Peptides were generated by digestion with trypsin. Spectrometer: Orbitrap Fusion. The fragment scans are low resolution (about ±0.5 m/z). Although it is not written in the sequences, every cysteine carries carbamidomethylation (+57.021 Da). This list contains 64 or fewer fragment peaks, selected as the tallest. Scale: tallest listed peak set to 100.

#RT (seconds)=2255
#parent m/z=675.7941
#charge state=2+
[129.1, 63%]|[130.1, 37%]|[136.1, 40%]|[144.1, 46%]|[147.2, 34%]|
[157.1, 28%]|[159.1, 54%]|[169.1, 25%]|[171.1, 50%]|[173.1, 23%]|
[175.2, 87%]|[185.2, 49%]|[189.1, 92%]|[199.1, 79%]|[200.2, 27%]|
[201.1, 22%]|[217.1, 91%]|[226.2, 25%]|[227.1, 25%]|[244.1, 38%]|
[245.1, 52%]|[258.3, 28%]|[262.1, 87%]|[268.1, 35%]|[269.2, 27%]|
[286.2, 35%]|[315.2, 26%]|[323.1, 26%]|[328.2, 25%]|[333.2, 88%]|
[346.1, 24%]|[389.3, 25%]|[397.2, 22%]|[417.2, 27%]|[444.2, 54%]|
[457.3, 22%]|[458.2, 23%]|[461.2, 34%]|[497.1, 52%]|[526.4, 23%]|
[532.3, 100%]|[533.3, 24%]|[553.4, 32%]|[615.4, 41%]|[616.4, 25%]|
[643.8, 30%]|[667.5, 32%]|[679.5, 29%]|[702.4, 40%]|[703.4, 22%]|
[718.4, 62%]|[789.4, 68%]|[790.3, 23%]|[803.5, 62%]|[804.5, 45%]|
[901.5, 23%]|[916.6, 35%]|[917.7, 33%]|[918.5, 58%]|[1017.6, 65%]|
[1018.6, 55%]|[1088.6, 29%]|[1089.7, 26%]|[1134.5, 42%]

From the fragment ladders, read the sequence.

The precursor m/z of 675.7941 at charge 2+ translates to a neutral mass of 1349.574 Da.

For the y series, read from the C-terminus and start from water plus a proton (19.018):
y1 147.2: +128.2 = K/Q
y2 262.1: +114.9 = D
y3 333.2: +71.1 = A
y4 461.2: +128.0 = K/Q
y5 532.3: +71.1 = A
y6 718.4: +186.1 = W
y7 789.4: +71.0 = A
y8 918.5: +129.1 = E
y10 1134.5: +216.0 = maybe D + T, or E + S; order not shown
Whole peptide (MH+) minus the last y ion: 216.1 = maybe D + T, or E + S; order not shown

Together the steps give [216.1][216.0]EAWA(K/Q)AD(K/Q), with each open stretch written as its mass.

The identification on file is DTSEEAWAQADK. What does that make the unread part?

DT accounts for the 216.1 gap (calc. 216.075).
SE accounts for the 216.0 gap (calc. 216.075).
Total: 1349.574 Da calculated, 1349.574 Da from the precursor.

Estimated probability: 99%
Fragment annotation: 147.2 [y1 +K]; 262.1 [y2 +D]; 333.2 [y3 +A]; 461.2 [y4 +Q]; 532.3 [y5 +A]; 718.4 [y6 +W]; 789.4 [y7 +A]; 918.5 [y8 +E]; 1134.5 [y10 +SE]; 217.1 [b2 +DT]; 129.1 [y1-H2O]; 315.2 [y3-H2O]; 901.5 [y8-NH3]; 199.1 [b2-H2O]; 286.2 [b3-H2O]; 189.1 [a2]; 159.1 [W immonium]; 533.3 [y5 M+1]; 790.3 [y7 M+1]